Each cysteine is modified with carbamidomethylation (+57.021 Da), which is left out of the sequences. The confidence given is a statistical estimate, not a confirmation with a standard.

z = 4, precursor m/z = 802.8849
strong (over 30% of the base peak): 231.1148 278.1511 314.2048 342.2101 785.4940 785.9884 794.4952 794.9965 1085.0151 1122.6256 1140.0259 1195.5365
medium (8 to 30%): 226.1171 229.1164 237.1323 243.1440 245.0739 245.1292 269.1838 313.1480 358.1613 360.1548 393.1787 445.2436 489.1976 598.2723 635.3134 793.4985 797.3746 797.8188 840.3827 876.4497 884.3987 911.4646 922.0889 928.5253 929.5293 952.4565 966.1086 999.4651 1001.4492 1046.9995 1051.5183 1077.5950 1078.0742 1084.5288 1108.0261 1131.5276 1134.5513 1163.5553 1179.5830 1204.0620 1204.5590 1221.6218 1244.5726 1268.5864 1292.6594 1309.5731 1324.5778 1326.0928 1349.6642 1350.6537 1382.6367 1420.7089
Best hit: TLVMLDEQGEQLERIEEGM[+15.9949]DQINKDMK
Estimated confidence: 0.99
Calculated mass: 3207.5098 Da | Matched intensity: 39% | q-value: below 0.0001 | Observed mass: 3207.510 Da | Residues whose order the peaks leave open: T1-V3, G9-E10, L12-E16, G18-D20, Q21-I22, N23-K24, M26-K27
Interpreted peaks: 314.20 (b3); 278.15 (y2); 1140.03 (y19(2+)); 1195.54 (y10); 1108.03 (y19-CH4SO(2+)); 635.31 (y5); 1204.56 (y20(2+)+i); 1326.09 (y22(2+)); 360.15 (MLD internal); 884.40 (y22(3+)); 876.45 (y7); 393.18 (y3); 445.24 (b4); 598.27 (y10(2+)); 922.09 (y23(3+)); 1047.00 (y17(2+)); 1244.57 (b11); 1131.53 (y19-NH3(2+)); 1382.64 (y23(2+)); 1324.58 (y11); 1204.06 (y20(2+)); 358.16 (LDE internal); 489.20 (MLDE internal); 1268.59 (y21(2+))

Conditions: Species in the dataset: Macaca mulatta and Rattus norvegicus. Sample details: material: dorsolateral prefrontal cortex; time: 28.6 years of age; age group: aged; extract: heat-stable fraction, total lysate (unenriched). Proteins were proteolysed with trypsin. Tandem mass spectra were obtained on Q Exactive.